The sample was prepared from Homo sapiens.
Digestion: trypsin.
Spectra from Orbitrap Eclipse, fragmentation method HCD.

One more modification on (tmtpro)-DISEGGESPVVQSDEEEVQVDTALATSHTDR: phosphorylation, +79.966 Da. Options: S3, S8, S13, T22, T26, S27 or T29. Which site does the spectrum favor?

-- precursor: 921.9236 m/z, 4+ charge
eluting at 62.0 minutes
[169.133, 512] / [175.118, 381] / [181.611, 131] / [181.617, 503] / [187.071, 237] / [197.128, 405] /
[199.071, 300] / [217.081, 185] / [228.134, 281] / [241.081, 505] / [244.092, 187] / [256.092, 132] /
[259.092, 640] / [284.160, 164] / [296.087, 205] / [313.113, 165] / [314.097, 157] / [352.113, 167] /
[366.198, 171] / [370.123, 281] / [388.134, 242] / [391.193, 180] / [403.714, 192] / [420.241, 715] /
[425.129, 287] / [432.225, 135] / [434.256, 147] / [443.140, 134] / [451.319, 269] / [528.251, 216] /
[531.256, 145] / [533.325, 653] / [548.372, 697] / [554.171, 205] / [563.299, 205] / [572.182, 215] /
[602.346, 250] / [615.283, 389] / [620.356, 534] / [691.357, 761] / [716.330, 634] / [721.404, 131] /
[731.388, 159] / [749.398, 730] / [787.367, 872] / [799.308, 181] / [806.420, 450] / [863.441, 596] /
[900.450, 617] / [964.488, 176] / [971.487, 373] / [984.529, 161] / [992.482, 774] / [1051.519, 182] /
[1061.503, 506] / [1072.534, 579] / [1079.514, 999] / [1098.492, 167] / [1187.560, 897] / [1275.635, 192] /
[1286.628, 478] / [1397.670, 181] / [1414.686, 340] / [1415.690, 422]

Compatible with b8 at 1079.514 and b10 at 1275.635: S13. Not compatible: S8. The evidence from y10 at 1072.534, y11 at 1187.560 and y12 at 1286.628 fits S13 and not T22. Ion(s) b4 at 749.398, b7 at 992.482 and b8 at 1079.514: match for S13, no match for S3. The modification lies on S13, hence (tmtpro)-DISEGGESPVVQS(ph)DEEEVQVDTALATSHTDR.

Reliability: probable
Other candidates: (tmtpro)-DISEGGES(ph)PVVQSDEEEVQVDTALATSHTDR [unlikely]
Peaks accounted for for the first candidate: 175.118: y1, 391.193: y3, 528.251: y4, 615.283: y5, 716.330: y6, 787.367: y7, 900.450: y8, 971.487: y9, 1072.534: y10, 1187.560: y11, 1286.628: y12, 1414.686: y13, 420.241: b1, 533.325: b2, 620.356: b3, 749.398: b4, 806.420: b5, 863.441: b6, 992.482: b7, 1079.514: b8, 1275.635: b10, 1397.670: y13-NH3, 602.346: b3-H2O, 731.388: b4-H2O, 1061.503: b8-H2O, 721.404: a4, 964.488: a7, 1051.519: a8, 169.133: internal-PV-CO, 187.071: internal-EG, 197.128: internal-PV, 199.071: internal-SE-H2O, 217.081: internal-SE, 228.134: internal-VQ, 241.081: internal-EE-H2O, 244.092: internal-EGG, 259.092: internal-EE, 284.160: internal-SPV, 370.123: internal-EEE-H2O, 388.134: internal-EEE, 1415.690: y13 isotope